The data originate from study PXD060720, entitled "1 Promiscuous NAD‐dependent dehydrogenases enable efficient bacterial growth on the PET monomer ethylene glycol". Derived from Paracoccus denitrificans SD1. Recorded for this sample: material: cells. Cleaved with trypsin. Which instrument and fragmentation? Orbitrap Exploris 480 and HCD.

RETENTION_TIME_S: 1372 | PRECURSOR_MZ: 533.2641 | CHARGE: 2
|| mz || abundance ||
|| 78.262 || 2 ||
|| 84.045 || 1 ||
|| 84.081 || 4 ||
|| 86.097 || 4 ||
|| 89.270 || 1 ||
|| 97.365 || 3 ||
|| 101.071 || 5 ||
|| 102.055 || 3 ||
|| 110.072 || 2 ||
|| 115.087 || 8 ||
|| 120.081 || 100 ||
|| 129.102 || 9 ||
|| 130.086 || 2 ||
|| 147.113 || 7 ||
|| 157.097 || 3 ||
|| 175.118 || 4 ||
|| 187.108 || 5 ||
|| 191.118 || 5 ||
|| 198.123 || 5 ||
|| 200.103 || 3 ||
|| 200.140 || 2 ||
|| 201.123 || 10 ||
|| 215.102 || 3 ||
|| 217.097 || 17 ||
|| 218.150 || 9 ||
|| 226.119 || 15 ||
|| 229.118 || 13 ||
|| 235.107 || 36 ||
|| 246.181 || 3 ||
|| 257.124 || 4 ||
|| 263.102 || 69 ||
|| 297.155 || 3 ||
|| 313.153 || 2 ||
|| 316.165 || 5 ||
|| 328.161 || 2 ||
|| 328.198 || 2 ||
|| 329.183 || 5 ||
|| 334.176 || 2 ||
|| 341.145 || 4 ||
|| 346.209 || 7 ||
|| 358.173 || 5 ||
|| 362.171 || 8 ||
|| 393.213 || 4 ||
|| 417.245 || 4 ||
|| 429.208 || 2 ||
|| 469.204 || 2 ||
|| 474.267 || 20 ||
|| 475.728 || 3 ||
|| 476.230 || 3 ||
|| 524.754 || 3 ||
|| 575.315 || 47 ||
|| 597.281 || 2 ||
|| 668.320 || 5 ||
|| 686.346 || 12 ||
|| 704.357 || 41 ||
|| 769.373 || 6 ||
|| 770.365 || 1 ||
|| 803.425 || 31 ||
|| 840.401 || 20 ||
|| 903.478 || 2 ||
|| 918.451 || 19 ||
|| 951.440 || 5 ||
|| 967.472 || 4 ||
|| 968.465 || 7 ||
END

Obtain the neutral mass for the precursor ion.
Neutral mass: 1064.514 Da; formula: (m/z − 1.00728) × 2.

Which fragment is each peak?
- y(1), 147.113
- y(2), 218.150
- y(3), 346.209
- y(4), 417.245
- y(5), 474.267
- y(6), 575.315
- y(7), 704.357
- y(8), 803.425
- y(9), 918.451
- b(2), 263.102
- b(3), 362.171
- y(1)-H2O, 129.102
- y(1)-NH3, 130.086
- y(2)-H2O, 200.140
- y(2)-NH3, 201.123
- y(3)-H2O, 328.198
- y(3)-NH3, 329.183
- y(7)-H2O, 686.346
- y(8)-H2O(2+), 393.213
- a(2), 235.107
- a(3), 334.176
- p-NH3(2+), 524.754
- internal DV-CO, 187.108
- internal AQ, 200.103
- internal DV, 215.102
- internal VE, 229.118
- internal GAQ, 257.124
- internal GAQA, 328.161
- internal TGAQ, 358.173
- imm. E-H2O, 84.045
- imm. K-NH3, 84.081
- imm. Q, 101.071
- imm. E, 102.055
- imm. F, 120.081

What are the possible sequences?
{"FDVETGAQAK": 0.99}

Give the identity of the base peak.
You are looking at imm. F at m/z 120.081, which corresponds to the immonium ion of phenylalanine.

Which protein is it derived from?
1-deoxy-D-xylulose-5-phosphate synthase (dxs, A1AZ20), residues 309 to 318.